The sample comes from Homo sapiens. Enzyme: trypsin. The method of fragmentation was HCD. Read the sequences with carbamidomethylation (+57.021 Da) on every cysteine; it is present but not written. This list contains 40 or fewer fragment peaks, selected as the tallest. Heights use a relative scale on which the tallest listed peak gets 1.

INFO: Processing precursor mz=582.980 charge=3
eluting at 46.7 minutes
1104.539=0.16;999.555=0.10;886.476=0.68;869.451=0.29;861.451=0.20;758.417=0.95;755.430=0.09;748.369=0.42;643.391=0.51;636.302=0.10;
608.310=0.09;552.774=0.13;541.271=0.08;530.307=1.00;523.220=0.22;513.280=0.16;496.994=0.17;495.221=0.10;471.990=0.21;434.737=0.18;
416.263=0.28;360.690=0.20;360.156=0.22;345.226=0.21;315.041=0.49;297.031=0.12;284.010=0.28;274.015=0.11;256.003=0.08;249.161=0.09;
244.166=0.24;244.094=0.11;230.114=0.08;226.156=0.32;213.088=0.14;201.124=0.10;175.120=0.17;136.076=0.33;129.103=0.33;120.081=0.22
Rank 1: PKPDFYIQDINAGLR
Confidence in the match: near certain
Modifications: none
Bond coverage: 9 of 14
Source protein: tRNA:m(4)X modification enzyme TRM13 homolog (TRMT13, Q9NUP7)
Species: Homo sapiens
Annotated peaks:
- y(5), 530.307
- y(7), 758.417
- y(8), 886.476
- y(6), 643.391
- b(6), 748.369
- Imm-Y, 136.076
- b(2), 226.156
- y(8)-NH3, 869.451
- y(4), 416.263
- PDFY internal, 523.220
- Imm-F, 120.081
- PDF internal, 360.156
- y(3), 345.226
- b(7), 861.451
- y(8)-H2O++, 434.737
- y(1), 175.120
- y(5)-NH3, 513.280
- b(9), 1104.539
- PD internal, 213.088
- b(9)++, 552.774
- QD internal, 244.094
- PDFYI internal, 636.302
- y(9), 999.555